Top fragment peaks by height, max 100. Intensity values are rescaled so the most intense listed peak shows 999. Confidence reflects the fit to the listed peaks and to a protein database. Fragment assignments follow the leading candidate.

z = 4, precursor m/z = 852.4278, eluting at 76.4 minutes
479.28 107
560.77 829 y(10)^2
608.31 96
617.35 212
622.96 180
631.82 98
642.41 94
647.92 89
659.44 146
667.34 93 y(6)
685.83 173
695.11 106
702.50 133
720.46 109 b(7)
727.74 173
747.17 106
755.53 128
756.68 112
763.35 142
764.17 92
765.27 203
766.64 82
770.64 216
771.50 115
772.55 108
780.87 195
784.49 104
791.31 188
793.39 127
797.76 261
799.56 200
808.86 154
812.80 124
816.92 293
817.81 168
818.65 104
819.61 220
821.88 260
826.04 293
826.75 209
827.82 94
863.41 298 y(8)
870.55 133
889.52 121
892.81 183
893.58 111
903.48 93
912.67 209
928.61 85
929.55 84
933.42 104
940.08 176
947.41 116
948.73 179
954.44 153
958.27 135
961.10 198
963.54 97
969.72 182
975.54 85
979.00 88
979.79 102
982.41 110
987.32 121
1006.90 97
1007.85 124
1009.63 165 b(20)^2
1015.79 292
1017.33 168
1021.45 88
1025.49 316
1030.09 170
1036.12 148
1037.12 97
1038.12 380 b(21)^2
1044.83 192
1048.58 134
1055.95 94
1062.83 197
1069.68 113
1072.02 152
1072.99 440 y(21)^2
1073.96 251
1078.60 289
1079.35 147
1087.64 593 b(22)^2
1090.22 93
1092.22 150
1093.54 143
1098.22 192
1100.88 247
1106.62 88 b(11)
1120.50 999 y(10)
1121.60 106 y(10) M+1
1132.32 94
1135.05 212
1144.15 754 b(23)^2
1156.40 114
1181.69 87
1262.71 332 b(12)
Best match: DFVGTTVSSVLRPGGDVSGWGVLPC(+57.02)PVAH(+57.02)TQGP
Certainty: fair
Neutral mass: 3405.682 Da

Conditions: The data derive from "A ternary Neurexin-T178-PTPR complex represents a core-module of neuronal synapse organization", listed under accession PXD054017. Species in the dataset: Mus musculus and Rattus norvegicus. Recorded for this sample: material: brain membrane fraction; treatment: affinity purification with anti-GBRA1; method: Orbitrap Elite, CID top10. Protease used: trypsin. Fragments were measured at unit resolution, so match them within 0.5 m/z.